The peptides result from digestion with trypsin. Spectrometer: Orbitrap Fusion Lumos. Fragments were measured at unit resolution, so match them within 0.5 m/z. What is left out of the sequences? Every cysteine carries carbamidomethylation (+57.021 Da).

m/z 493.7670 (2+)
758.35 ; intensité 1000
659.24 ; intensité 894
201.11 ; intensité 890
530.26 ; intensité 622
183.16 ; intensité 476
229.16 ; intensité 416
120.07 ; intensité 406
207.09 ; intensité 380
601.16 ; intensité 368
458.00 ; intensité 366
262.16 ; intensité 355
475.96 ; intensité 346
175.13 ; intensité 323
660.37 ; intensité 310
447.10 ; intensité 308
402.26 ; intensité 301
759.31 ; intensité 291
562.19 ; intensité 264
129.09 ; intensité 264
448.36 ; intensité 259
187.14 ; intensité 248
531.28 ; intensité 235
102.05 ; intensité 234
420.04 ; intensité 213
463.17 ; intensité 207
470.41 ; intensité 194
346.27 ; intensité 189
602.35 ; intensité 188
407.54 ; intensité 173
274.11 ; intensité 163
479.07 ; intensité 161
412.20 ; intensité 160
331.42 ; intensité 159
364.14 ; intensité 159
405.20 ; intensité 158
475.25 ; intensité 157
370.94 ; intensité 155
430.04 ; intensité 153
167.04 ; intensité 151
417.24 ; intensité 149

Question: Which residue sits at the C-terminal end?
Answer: The residue is arginine (R).

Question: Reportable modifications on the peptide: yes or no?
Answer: Modifications to report: none.

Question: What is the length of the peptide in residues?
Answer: 8 residues.

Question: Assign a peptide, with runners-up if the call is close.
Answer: EVVEQQVR (prob. 99%)

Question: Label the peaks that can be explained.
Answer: 102.05 -> a_1; 175.13 -> y_1; 201.11 -> a_2; 229.16 -> b_2; 274.11 -> y_2; 402.26 -> y_3; 530.26 -> y_4; 531.28 -> y_4 M+1; 659.24 -> y_5; 660.37 -> y_5 M+1; 758.35 -> y_6; 759.31 -> y_6 M+1

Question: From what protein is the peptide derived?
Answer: Uncharacterized protein (PBANKA_1459100, A0A509ARI0), residues 312 to 319.

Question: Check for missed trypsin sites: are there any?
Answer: No missed cleavages.

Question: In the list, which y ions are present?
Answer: y1, y2, y3, y4, y5 and y6.